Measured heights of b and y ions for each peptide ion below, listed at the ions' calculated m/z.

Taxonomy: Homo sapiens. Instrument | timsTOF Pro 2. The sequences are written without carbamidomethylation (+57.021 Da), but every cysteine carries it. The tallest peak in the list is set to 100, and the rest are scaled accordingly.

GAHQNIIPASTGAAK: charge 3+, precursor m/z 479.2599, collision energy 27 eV
218.150 71 y2
346.208 26 y4
351.693 48 y8++
394.183 52 b4
416.227 39 b8++
447.256 36 y5
508.226 53 b5
534.288 13 y6
545.786 57 b11++
605.325 85 y7
702.378 100 y8

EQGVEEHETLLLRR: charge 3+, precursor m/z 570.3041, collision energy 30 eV
258.108 65 b2
450.785 12 y7++
519.314 100 y8++
557.388 36 y4
583.836 14 y9++
648.357 67 y10++
697.891 38 y11++
726.402 27 y12++
771.520 14 y6
790.431 44 y13++

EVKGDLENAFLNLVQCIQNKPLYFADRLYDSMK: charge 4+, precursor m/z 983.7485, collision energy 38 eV
608.814 63 b11++
885.431 37 b8
972.498 21 b17++
1051.541 100 y17++
1103.537 23 b10
1195.585 73 y19++
1245.119 61 y20++
1245.593 35 y10
1330.664 89 b12
1358.683 16 y22++
1488.759 39 y24++

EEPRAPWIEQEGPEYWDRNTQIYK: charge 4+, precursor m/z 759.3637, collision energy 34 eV
259.092 79 b2
310.176 48 y2
423.260 23 y3
433.711 28 b7++
461.759 37 y7++
490.253 31 b8++
512.246 34 b4
519.272 32 y8++
551.319 8 y4
554.775 41 b9++
583.283 37 b5
612.312 17 y9++
618.804 18 b10++
680.336 22 b6
693.844 8 y10++
806.891 59 y12++
835.402 88 y13++
866.416 100 b7
899.923 32 y14++
922.510 40 y7
963.953 24 y15++
979.500 18 b8
1028.474 61 y16++
1085.016 17 y17++
1108.542 33 b9
1223.617 19 y9

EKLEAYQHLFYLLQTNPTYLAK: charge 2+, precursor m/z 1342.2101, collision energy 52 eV
494.297 100 y4
692.398 79 y6
907.488 21 y8
1112.573 23 b9
1259.642 46 b10